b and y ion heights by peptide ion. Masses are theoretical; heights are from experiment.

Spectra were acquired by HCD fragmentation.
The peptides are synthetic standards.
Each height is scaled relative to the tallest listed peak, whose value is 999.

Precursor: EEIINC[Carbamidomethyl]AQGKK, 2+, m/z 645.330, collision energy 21
147.113|223 = y1
259.092|577 = b2
275.208|32 = y2
332.229|174 = y3
372.177|679 = b3
403.203|61 = y7²⁺
459.745|175 = y8²⁺
460.288|62 = y4
485.261|201 = b4
516.287|984 = y9²⁺
531.325|116 = y5
580.808|203 = y10²⁺
599.304|33 = b5
691.356|272 = y6
759.334|25 = b6
805.398|999 = y7
830.371|23 = b7
918.483|701 = y8
958.430|67 = b8
1015.451|30 = b9
1031.567|225 = y9
1143.546|119 = b10

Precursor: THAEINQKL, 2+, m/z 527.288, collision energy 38
132.102|41 = y1
239.114|999 = b2
260.197|303 = y2
310.151|369 = b3
333.664|20 = b6²⁺
388.255|27 = y3
439.194|551 = b4
476.764|74 = y8²⁺
502.298|77 = y4
552.278|229 = b5
615.382|38 = y5
666.321|159 = b6
744.425|24 = y6
794.379|46 = b7
815.462|106 = y7

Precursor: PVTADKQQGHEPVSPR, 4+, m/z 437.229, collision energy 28
175.119|36 = y1
180.106|7 = y3²⁺
197.128|287 = b2
229.640|6 = y4²⁺
272.172|107 = y2
278.166|683 = y5²⁺
298.176|65 = b3
354.849|97 = b10³⁺
359.204|402 = y3
369.213|21 = b4
370.701|7 = b7²⁺
378.860|19 = y10³⁺
397.863|237 = b11³⁺
411.217|37 = y7²⁺
421.558|58 = y11³⁺
430.214|124 = b12³⁺
439.728|45 = y8²⁺
458.272|171 = y4
459.901|53 = y12³⁺
463.237|20 = b13³⁺
463.241|20 = b9²⁺
483.580|92 = y13³⁺
484.240|129 = b5
492.248|9 = b14³⁺
503.757|64 = y9²⁺
517.262|999 = y14³⁺
531.770|217 = b10²⁺
550.285|341 = y15³⁺
555.325|860 = y5
567.786|47 = y10²⁺
596.291|205 = b11²⁺
612.335|35 = b6
631.834|45 = y11²⁺
644.818|23 = b12²⁺
684.367|73 = y6
689.347|87 = y12²⁺
724.866|79 = y13²⁺
775.390|34 = y14²⁺
821.426|12 = y7
878.448|9 = y8

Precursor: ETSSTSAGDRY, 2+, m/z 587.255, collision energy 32
182.081|392 = y1
231.098|164 = b2
318.130|13 = b3
338.182|180 = y2
385.177|14 = y7²⁺
453.209|54 = y3
510.231|489 = y4
581.268|491 = y5
668.300|999 = y6
769.348|506 = y7
856.380|333 = y8
943.412|625 = y9
992.428|18 = b10
1044.459|31 = y10

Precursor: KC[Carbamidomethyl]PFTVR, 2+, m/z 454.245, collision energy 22
175.119|41 = y1
274.187|6 = y2
289.133|245 = b2
310.182|22 = y5²⁺
375.235|10 = y3
390.197|176 = y6²⁺
522.303|21 = y4
619.356|999 = y5
634.302|2 = b5
733.370|13 = b6
779.387|385 = y6

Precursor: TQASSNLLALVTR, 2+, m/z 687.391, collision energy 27
175.119|34 = y1
230.114|999 = b2
276.167|152 = y2
301.151|344 = b3
375.235|170 = y3
388.183|70 = b4
475.215|12 = b5
488.319|167 = y4
493.803|2 = y9²⁺
537.319|2 = y10²⁺
559.356|307 = y5
572.838|10 = y11²⁺
589.258|20 = b6
636.867|36 = y12²⁺
672.440|363 = y6
702.342|65 = b7
785.524|121 = y7
815.426|22 = b8
886.463|24 = b9
899.567|159 = y8
986.599|223 = y9
999.547|19 = b10
1073.631|462 = y10
1098.615|10 = b11
1144.668|979 = y11
1199.663|2 = b12
1272.727|3 = y12

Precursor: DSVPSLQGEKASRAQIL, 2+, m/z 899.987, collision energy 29
132.102|5 = y1
203.066|58 = b2
245.186|12 = y2
302.135|26 = b3
373.245|6 = y3
399.187|8 = b4
486.219|10 = b5
599.304|8 = b6
600.383|11 = y5
600.838|26 = y11²⁺
657.380|47 = y12²⁺
678.349|11 = b13²⁺
687.415|52 = y6
700.896|35 = y13²⁺
727.362|9 = b7
749.423|999 = y14²⁺
758.452|73 = y7
777.897|50 = b15²⁺
798.957|54 = y15²⁺
834.439|59 = b16²⁺
842.473|63 = y16²⁺
886.547|81 = y8
1015.589|22 = y9
1072.611|181 = y10
1112.558|7 = b11
1200.670|98 = y11
1313.754|19 = y12
1400.786|19 = y13
1497.838|45 = y14

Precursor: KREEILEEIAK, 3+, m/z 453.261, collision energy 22
147.113|287 = y1
207.627|21 = b3²⁺
218.150|203 = y2
272.148|120 = b4²⁺
285.203|14 = b2
295.163|39 = y5²⁺
328.690|467 = b5²⁺
331.234|155 = y3
351.705|349 = y6²⁺
385.232|472 = b6²⁺
408.247|31 = y7²⁺
414.246|24 = b3
449.753|206 = b7²⁺
460.277|353 = y4
514.275|329 = b8²⁺
543.289|107 = b4
570.817|228 = b9²⁺
589.319|999 = y5
606.335|251 = b10²⁺
615.340|189 = y10²⁺
656.373|229 = b5
702.403|536 = y6
769.457|36 = b6
815.487|44 = y7
898.499|15 = b7
944.530|13 = y8
1027.542|43 = b8

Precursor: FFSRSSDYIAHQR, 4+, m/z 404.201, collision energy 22
175.119|27 = y1
220.622|37 = y3²⁺
256.140|45 = y4²⁺
269.642|4 = b4²⁺
295.144|28 = b2
303.178|37 = y2
312.682|25 = y5²⁺
394.214|73 = y6²⁺
411.543|8 = y10³⁺
414.188|8 = b7²⁺
437.875|4 = b11³⁺
440.236|105 = y3
440.553|817 = y11³⁺
451.728|9 = y7²⁺
489.576|999 = y12³⁺
511.274|179 = y4
538.277|4 = b4
538.760|10 = y9²⁺
624.358|20 = y5
656.309|3 = b11²⁺
827.368|6 = b7
990.432|9 = b8

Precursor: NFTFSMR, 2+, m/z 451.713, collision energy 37
175.119|999 = y1
262.119|40 = b2
306.159|43 = y2
393.191|165 = y3
540.260|231 = y4
641.308|335 = y5

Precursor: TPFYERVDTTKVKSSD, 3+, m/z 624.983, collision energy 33
134.045|67 = y1
199.108|228 = b2
221.077|48 = y2
308.109|30 = y3
346.176|71 = b3
433.235|115 = y8²⁺
436.204|192 = y4
504.743|66 = b8²⁺
535.272|122 = y5
540.283|16 = y10²⁺
555.267|21 = b9²⁺
618.333|57 = y11²⁺
669.838|22 = b11²⁺
682.854|162 = y12²⁺
719.372|25 = b12²⁺
764.386|635 = y13²⁺
837.920|999 = y14²⁺
865.463|81 = y8
870.452|30 = b15²⁺
886.447|241 = y15²⁺
1008.479|41 = b8
1674.833|19 = y14

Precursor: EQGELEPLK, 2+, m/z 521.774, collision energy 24
147.113|271 = y1
258.108|200 = b2
260.197|33 = y2
357.250|981 = y3
393.224|30 = y7²⁺
457.253|71 = y8²⁺
486.292|452 = y4
599.376|574 = y5
728.419|99 = y6
785.440|999 = y7